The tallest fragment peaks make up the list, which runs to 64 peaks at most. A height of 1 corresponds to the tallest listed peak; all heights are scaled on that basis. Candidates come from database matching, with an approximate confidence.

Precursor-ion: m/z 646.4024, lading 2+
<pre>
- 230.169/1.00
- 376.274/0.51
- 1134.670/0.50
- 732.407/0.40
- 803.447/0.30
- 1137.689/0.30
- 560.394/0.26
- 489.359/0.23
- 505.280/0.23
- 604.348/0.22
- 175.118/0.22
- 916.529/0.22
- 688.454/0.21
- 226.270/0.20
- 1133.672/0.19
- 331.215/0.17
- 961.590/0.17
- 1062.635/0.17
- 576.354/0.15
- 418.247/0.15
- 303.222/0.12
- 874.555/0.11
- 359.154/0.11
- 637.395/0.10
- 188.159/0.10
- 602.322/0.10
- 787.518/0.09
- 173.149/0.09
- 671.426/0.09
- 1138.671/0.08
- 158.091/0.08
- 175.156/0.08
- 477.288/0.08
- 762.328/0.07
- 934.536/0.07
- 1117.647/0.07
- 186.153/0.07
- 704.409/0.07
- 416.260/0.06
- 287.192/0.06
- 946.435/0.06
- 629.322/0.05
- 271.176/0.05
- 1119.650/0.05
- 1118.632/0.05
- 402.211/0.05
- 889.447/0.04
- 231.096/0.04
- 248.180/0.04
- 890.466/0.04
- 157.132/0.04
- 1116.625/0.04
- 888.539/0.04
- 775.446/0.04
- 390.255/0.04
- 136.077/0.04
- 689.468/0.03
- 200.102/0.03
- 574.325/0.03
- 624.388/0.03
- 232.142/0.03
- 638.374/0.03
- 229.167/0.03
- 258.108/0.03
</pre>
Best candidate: [+229.1629]-TSSVQALK[+229.1629]
Posterior probability: 99%
Calculated mass: 1290.7913 Da; Error: -0.8 ppm; Matched intensity: 59%; Bonds covered: 7 of 7; Protein: Dystonin (DST, Q03001); Taxon: Homo sapiens; Measured neutral mass: 1290.790 Da; Residues the ladder does not order: none
Peaks accounted for:
<pre>
- 230.169/1.00 tag ion
- 376.274/0.51 y1
- 1134.670/0.50 ?
- 732.407/0.40 b5
- 803.447/0.30 b6
- 1137.689/0.30 ?
- 560.394/0.26 y3
- 489.359/0.23 y2
- 505.280/0.23 b3
- 604.348/0.22 b4
- 175.118/0.22 ?
- 916.529/0.22 b7
- 688.454/0.21 y4
- 226.270/0.20 ?
- 1133.672/0.19 ?
- 331.215/0.17 b1
- 961.590/0.17 y7
- 1062.635/0.17 ?
- 576.354/0.15 a4
- 418.247/0.15 b2
- 303.222/0.12 a1
- 874.555/0.11 y6
- 359.154/0.11 ?
- 637.395/0.10 precursor-H2O++
- 188.159/0.10 ?
- 602.322/0.10 ?
- 787.518/0.09 y5
- 173.149/0.09 ?
- 671.426/0.09 y4-NH3
- 1138.671/0.08 ?
- 158.091/0.08 ?
- 175.156/0.08 ?
- 477.288/0.08 a3
- 762.328/0.07 ?
- 934.536/0.07 ?
- 1117.647/0.07 ?
- 186.153/0.07 ?
- 704.409/0.07 a5
- 416.260/0.06 ?
- 287.192/0.06 ?
- 946.435/0.06 ?
- 629.322/0.05 ?
- 271.176/0.05 ?
- 1119.650/0.05 ?
- 1118.632/0.05 ?
- 402.211/0.05 ?
- 889.447/0.04 ?
- 231.096/0.04 ?
- 248.180/0.04 ?
- 890.466/0.04 ?
- 157.132/0.04 ?
- 1116.625/0.04 ?
- 888.539/0.04 ?
- 775.446/0.04 a6
- 390.255/0.04 a2
- 136.077/0.04 ?
- 689.468/0.03 ?
- 200.102/0.03 internal-QA
- 574.325/0.03 ?
- 624.388/0.03 ?
- 232.142/0.03 ?
- 638.374/0.03 ?
- 229.167/0.03 ?
- 258.108/0.03 ?
</pre>

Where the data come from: The sample derives from Homo sapiens. Conditions of this sample: strain: SaOS-2; material: osteosarcoma cells; tmt mix: MST4 overexpression and empty vector control, three replicates each. Cleavage enzyme: trypsin. The mass spectrometer used was Orbitrap Fusion, with HCD as the fragmentation method.